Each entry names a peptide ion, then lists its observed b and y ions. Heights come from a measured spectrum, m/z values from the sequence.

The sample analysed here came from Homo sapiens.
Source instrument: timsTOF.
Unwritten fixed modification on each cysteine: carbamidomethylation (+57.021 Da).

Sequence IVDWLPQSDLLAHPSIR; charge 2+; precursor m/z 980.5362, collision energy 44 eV
{328.19, 57} [b3]
{472.29, 84} [y4]
{514.27, 19} [b4]
{609.35, 50} [y5]
{627.35, 63} [b5]
{724.40, 100} [b6]
{793.47, 54} [y7]
{1021.58, 22} [y9]
{1108.61, 37} [y10]
{1333.72, 20} [y12]
{1351.73, 46} [b12]

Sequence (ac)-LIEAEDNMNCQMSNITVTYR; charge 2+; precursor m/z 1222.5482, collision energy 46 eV
{338.18, 41} [y2]
{439.23, 41} [y3]
{538.30, 74} [y4]
{598.31, 37} [b5]
{639.35, 98} [y5]
{713.34, 57} [b6]
{752.43, 64} [y6]
{827.38, 85} [b7]
{866.47, 52} [y7]
{953.51, 25} [y8]
{958.42, 100} [b8]
{1372.63, 35} [y11]

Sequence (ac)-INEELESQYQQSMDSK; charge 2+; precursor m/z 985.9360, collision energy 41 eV
{349.17, 79} [y3]
{399.19, 87} [b3]
{480.21, 29} [y4]
{528.23, 100} [b4]
{567.24, 31} [y5]
{641.31, 32} [b5]
{695.30, 61} [y6]
{770.36, 75} [b6]
{985.45, 65} [b8]
{986.42, 38} [y8]
{1148.51, 54} [b9]
{1201.52, 32} [y10]
{1330.56, 80} [y11]

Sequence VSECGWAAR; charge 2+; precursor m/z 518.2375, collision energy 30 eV
{316.15, 17} [b3]
{317.19, 26} [y3]
{503.27, 51} [y4]
{560.29, 100} [y5]
{719.28, 33} [b6]
{720.32, 62} [y6]
{790.32, 14} [b7]
{849.37, 67} [y7]
{861.36, 24} [b8]
{936.40, 32} [y8]

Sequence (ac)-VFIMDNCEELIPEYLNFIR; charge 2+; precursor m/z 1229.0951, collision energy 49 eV
{289.15, 100} [b2]
{402.24, 62} [b3]
{533.28, 70} [b4]
{549.31, 46} [y4]
{648.31, 48} [b5]
{662.40, 62} [y5]
{762.35, 70} [b6]
{1051.56, 32} [y8]
{1180.46, 35} [b9]
{1293.55, 48} [b10]
{1406.63, 80} [b11]

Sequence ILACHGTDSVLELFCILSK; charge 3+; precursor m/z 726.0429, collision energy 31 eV
{234.14, 54} [y2]
{347.23, 42} [y3]
{384.21, 64} [y6++]
{440.75, 50} [y7++]
{460.31, 51} [y4]
{478.22, 35} [b9++]
{527.75, 53} [b10++]
{561.82, 71} [y9++]
{584.29, 59} [b11++]
{595.30, 14} [b5]
{620.34, 48} [y5]
{648.82, 99} [b12++]
{705.36, 100} [b13++]
{753.37, 32} [b7]
{767.41, 77} [y6]
{858.91, 49} [b15++]
{868.40, 44} [b8]
{880.50, 81} [y7]
{915.45, 41} [b16++]
{955.43, 22} [b9]
{971.99, 27} [b17++]
{975.48, 70} [y17++]
{1009.54, 36} [y8]
{1032.02, 62} [y18++]
{1054.50, 15} [b10]
{1122.62, 19} [y9]
{1167.58, 31} [b11]
{1296.63, 27} [b12]
{1409.71, 30} [b13]

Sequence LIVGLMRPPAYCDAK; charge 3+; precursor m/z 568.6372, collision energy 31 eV
{227.18, 11} [b2]
{326.24, 16} [b3]
{333.18, 5} [y3]
{383.27, 6} [b4]
{493.21, 15} [y4]
{496.35, 8} [b5]
{604.78, 14} [y10++]
{656.27, 9} [y5]
{661.32, 24} [y11++]
{689.83, 46} [y12++]
{727.31, 5} [y6]
{739.37, 100} [y13++]
{795.91, 12} [y14++]
{824.36, 12} [y7]
{921.41, 9} [y8]
{1077.51, 6} [y9]
{1208.56, 7} [y10]

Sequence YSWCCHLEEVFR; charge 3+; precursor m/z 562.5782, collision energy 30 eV
{322.19, 36} [y2]
{421.26, 61} [y3]
{465.25, 78} [y7++]
{545.26, 80} [y8++]
{550.30, 27} [y4]
{597.21, 43} [b4]
{625.28, 96} [y9++]
{633.24, 31} [b9++]
{679.34, 31} [y5]
{718.32, 45} [y10++]
{761.83, 83} [y11++]
{792.43, 100} [y6]
{894.30, 14} [b6]
{929.48, 31} [y7]
{1089.51, 22} [y8]
{1249.55, 18} [y9]